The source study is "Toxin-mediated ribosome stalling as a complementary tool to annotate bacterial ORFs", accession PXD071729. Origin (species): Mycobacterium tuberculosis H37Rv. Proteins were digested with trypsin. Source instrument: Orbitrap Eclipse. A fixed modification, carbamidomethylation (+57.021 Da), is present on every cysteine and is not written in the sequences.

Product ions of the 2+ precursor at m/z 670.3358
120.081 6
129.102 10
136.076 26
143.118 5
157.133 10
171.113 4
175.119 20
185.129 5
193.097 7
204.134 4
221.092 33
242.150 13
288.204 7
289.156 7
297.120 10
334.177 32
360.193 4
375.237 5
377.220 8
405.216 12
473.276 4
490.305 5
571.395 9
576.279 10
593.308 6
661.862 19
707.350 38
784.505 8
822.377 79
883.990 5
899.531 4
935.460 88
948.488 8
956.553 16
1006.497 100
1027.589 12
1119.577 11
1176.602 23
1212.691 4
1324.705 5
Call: YGLALDNW(+31.99)SIR, fairly high, 90%
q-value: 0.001
Protein: Probable enoyl-CoA hydratase EchA6 (echA6, P9WNP1)
Position in protein: 126-136
Taxon: Mycobacterium tuberculosis
Neutral mass: 1338.657 Da
Fragment assignments: immonium Y at 136.076 | int. GL-CO at 143.118 | int. LA-CO at 157.133 | int. GL at 171.113 | y1 at 175.119 | int. LA at 185.129 | a2 at 193.097 | b2 at 221.092 | int. GLA at 242.150 | y2 at 288.204 | b3 at 334.177 | y3 at 375.237 | a4 at 377.220 | b4 at 405.216 | y4-NH3 at 576.279 | y4 at 593.308 | y5 at 707.350 | y6 at 822.377 | y7 at 935.460 | y8 at 1006.497 | y9 at 1119.577 | y10 at 1176.602